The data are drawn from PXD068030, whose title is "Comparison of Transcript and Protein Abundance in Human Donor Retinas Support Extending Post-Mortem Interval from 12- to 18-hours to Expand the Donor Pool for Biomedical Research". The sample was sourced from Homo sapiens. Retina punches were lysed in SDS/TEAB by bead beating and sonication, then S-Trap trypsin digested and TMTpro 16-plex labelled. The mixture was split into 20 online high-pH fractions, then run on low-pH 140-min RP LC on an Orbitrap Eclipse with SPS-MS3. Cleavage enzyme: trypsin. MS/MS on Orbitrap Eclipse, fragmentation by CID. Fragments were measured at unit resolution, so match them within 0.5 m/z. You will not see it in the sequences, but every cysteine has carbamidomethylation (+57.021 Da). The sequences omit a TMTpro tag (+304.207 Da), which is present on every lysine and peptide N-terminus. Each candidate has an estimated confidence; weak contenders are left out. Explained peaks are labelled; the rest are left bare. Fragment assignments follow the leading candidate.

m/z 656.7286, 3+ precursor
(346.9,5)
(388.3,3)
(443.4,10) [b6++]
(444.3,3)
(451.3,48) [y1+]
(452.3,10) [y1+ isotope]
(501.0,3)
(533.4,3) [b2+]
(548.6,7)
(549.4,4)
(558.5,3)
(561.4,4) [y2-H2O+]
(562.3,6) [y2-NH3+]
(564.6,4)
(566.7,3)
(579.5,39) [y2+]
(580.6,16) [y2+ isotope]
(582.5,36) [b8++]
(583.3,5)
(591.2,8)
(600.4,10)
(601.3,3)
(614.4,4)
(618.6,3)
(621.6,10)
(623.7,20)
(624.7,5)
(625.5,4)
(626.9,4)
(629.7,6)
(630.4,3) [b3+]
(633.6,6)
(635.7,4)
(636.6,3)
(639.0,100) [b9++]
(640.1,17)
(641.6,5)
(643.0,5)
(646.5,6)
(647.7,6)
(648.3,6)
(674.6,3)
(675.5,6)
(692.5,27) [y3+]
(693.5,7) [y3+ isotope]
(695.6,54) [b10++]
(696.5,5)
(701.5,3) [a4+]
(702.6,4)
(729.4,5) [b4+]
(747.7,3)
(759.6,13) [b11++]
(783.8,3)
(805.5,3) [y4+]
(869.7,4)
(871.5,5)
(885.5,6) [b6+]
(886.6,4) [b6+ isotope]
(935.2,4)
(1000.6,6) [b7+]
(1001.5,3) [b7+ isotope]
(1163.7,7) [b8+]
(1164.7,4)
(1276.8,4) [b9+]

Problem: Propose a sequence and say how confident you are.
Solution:
1. IDPVGVDYILQK	0.99

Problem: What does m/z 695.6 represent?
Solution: The m/z 695.6 peak is b10++, meaning the first 10 residues (IDPVGVDYIL), charge 2+.

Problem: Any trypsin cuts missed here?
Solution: It has none.